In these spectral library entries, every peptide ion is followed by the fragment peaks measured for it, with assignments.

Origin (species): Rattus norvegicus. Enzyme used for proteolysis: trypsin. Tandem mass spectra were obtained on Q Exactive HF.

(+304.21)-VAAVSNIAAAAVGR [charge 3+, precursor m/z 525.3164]
<peaks>
110.071[2.8]
112.087[1.7] = R-NH3 immonium
115.086[3.8] = internal-AA-CO
120.081[4.2]
143.081[4.4] = internal-AA
143.118[2.0] = internal-AV-CO
157.061[1.3]
157.133[1.2] = internal-IA-CO
158.092[3.9] = y1-NH3
169.097[4.0]
171.113[1.2] = internal-AV
172.108[1.4]
175.119[9.2] = y1
184.072[1.8] = internal-SN-H2O
185.056[1.5]
185.128[1.5] = internal-IA
195.655[1.3]
197.128[1.2]
200.139[4.0] = internal-NI-CO
202.082[10.1] = internal-SN
212.103[1.2]
214.118[8.2] = internal-AAA
215.114[5.5] = y2-NH3
228.134[2.0] = internal-NI
230.170[1.8]
232.140[4.5] = y2
240.134[2.1]
242.150[1.2] = internal-AAV
257.160[1.3]
270.144[6.9]
283.139[1.2]
285.155[6.4] = internal-AAAA
285.192[1.7]
299.171[1.1] = internal-NIA
305.214[4.6] = whole tag
313.187[2.1] = internal-AAAV
314.182[4.4] = y3-NH3
315.166[1.3] = internal-SNI
331.209[5.6] = y3
341.180[1.2]
356.227[1.6]
376.288[3.1] = a1
384.223[1.7]
385.219[1.9] = y4-NH3
388.288[1.5]
390.303[1.7]
402.246[13.6] = y4
404.283[13.0] = b1
414.748[2.6]
418.298[5.4]
451.320[9.1]
452.282[1.3]
456.256[1.1] = y5-NH3
461.304[1.1]
473.283[26.5] = y5
474.317[1.3]
475.320[24.9] = b2
482.735[1.3]
518.362[3.3] = a3
538.352[2.0]
544.320[56.1] = y6
545.355[4.3]
546.357[95.0] = b3
564.404[2.5]
566.370[1.2]
598.330[1.4] = y7-NH3
615.357[100.0] = y7
617.430[3.7] = a4
625.342[1.7]
635.405[1.8]
644.423[2.3]
645.425[48.6] = b4
679.454[1.3]
713.446[1.2]
714.447[32.9] = b5-H2O
728.441[12.8] = y8
732.457[25.9] = b5
738.426[2.7]
783.467[1.1]
800.494[1.2]
801.479[1.5]
818.505[6.1] = a6
825.457[1.5] = y9-NH3
828.489[13.6] = b6-H2O
842.484[8.0] = y9
845.497[2.3]
846.500[51.2] = b6
896.551[1.1]
912.489[3.9] = y10-NH3
914.563[1.7]
929.516[8.7] = y10
959.584[5.6] = b7
965.465[2.9]
985.599[1.5]
1013.595[1.2] = b8-NH3
1077.548[3.0]
1776.878[1.9]
1782.906[1.1]
1786.925[2.1]
1941.040[1.1]
</peaks>
P(correct): 0.99

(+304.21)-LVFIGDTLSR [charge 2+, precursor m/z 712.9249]
<peaks>
110.071[4.0]
112.087[1.4] = R-NH3 immonium
120.081[5.2] = F immonium
136.076[24.8]
157.097[1.1]
158.092[2.3] = y1-NH3
167.082[2.5]
173.128[1.1]
175.119[8.5] = y1
183.113[1.1]
185.092[2.7]
197.128[1.1]
198.087[3.2]
201.123[17.1]
202.082[1.1]
207.113[1.7]
213.087[1.7]
216.098[2.3]
224.103[1.5]
229.118[7.3]
230.170[4.8]
232.177[1.3]
233.180[2.1]
235.108[2.0]
245.124[3.5] = y2-NH3
269.125[1.8]
285.119[2.5]
286.140[1.1] = internal-IGD
287.134[1.4]
297.156[1.8]
305.215[6.6] = whole tag
315.167[2.3]
323.225[2.2]
349.151[1.5]
358.209[1.2] = y3-NH3
368.156[1.7]
368.193[1.5]
369.177[1.3]
375.235[1.7] = y3
386.203[1.2]
390.304[5.0] = a1
392.182[4.8]
398.202[1.3]
418.298[13.4] = b1
432.187[1.5]
432.255[1.7]
440.283[2.5]
451.320[4.6]
458.272[1.2] = y4-H2O
463.217[1.8]
476.283[30.9] = y4
481.240[1.2]
489.373[1.1] = a2
517.367[9.2] = b2
525.811[1.2]
533.325[2.0]
574.284[1.4] = y5-NH3
591.310[1.6] = y5
612.902[1.8]
632.394[4.8]
636.441[1.0] = a3
645.325[1.3]
648.332[3.9] = y6
660.299[3.1]
664.436[11.6] = b3
678.309[2.8]
690.911[1.2]
731.373[1.0]
732.358[1.2]
744.392[1.0] = y7-NH3
759.367[2.7]
760.351[2.3]
761.415[3.5] = y7
777.385[1.1]
777.519[5.2] = b4
834.540[1.3] = b5
844.472[2.0]
873.435[1.5]
908.483[8.8] = y8
949.568[9.9] = b6
1007.552[13.6] = y9
1032.608[1.6] = b7-H2O
1050.615[4.1] = b7
1120.637[3.7]
1177.656[1.4]
1192.671[4.0]
1195.680[5.9]
1220.686[2.8]
1225.697[2.1]
1246.688[9.6]
1250.699[14.0]
1264.708[82.0]
1268.722[100.0]
1292.704[7.9]
1297.723[4.6]
1406.829[3.0]
1424.844[89.9] = precursor
</peaks>
P(correct): 0.99

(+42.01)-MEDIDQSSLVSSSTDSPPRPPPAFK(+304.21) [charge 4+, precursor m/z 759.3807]
<peaks>
110.071[23.6]
120.081[7.9] = F immonium
136.076[3.9]
146.063[23.0] = a1
173.128[3.1] = internal-SL-CO
174.058[23.1] = b1
175.071[3.4] = internal-SS
199.071[4.8] = internal-TD-H2O
201.123[9.7] = internal-SL
216.098[3.2] = internal-QS
217.082[4.5] = internal-TD
227.066[14.8] = internal-ED-H2O
228.134[3.8]
229.118[4.9] = internal-DI
230.170[6.0]
244.093[12.8] = internal-DQ
245.077[29.1] = internal-ED
270.145[6.7] = internal-SSL-H2O
288.155[2.8] = internal-SSL
303.101[9.7] = b2
305.215[4.3] = whole tag
312.156[4.3]
313.114[3.3] = internal-DQS-H2O
323.225[4.9]
331.125[3.9] = internal-DQS
344.142[2.7]
357.177[3.2] = internal-IDQ
382.136[4.0]
400.146[6.3]
418.128[24.5] = b3
438.247[3.0] = internal-SPPR
451.320[19.8] = y1
455.177[3.5]
473.187[2.9] = internal-EDID
503.217[4.4] = a4
513.231[5.5]
531.212[10.8] = b4
580.363[3.1]
598.389[7.1] = y2
622.386[6.0]
655.387[4.4]
669.427[3.1] = y3
721.454[3.9]
757.301[2.7]
766.479[9.5] = y4
768.470[3.6]
778.467[3.0]
800.446[2.9]
839.507[5.4]
861.330[4.3] = b7
863.534[8.9] = y5
870.383[3.0]
915.415[3.6]
960.585[26.4] = y6
1050.517[5.8]
1150.655[4.6]
1155.675[9.2]
1175.637[3.7]
1177.722[3.1]
1213.738[14.6] = y8
1237.688[7.4]
1242.705[17.9]
1293.766[5.4] = y9-NH3
1310.791[66.7] = y9
1357.733[6.3]
1397.824[100.0] = y10
1458.780[5.9]
1494.834[3.3] = y11-H2O
1512.851[32.5] = y11
1540.794[3.1]
1544.818[2.8]
1595.887[4.5] = y12-H2O
1613.899[29.3] = y12
1632.842[3.9]
1664.910[9.5]
1669.933[4.7]
1682.920[3.9] = y13-H2O
1700.930[29.0] = y13
1714.859[6.1]
1718.872[10.0]
1725.952[3.2]
1751.942[5.1]
1769.953[4.7] = y14-H2O
1787.962[30.4] = y14
1798.033[3.2]
1826.026[7.9]
1838.973[16.8]
1856.982[13.3] = y15-H2O
1874.994[83.4] = y15
1883.050[4.4]
1909.061[11.9]
1927.071[14.7]
1938.041[7.1]
1956.053[6.7] = y16-H2O
1974.063[35.5] = y16
2087.147[9.6] = y17
2120.196[3.6]
2174.178[8.9] = y18
2261.213[8.5] = y19
2275.293[28.4]
</peaks>
P(correct): 0.99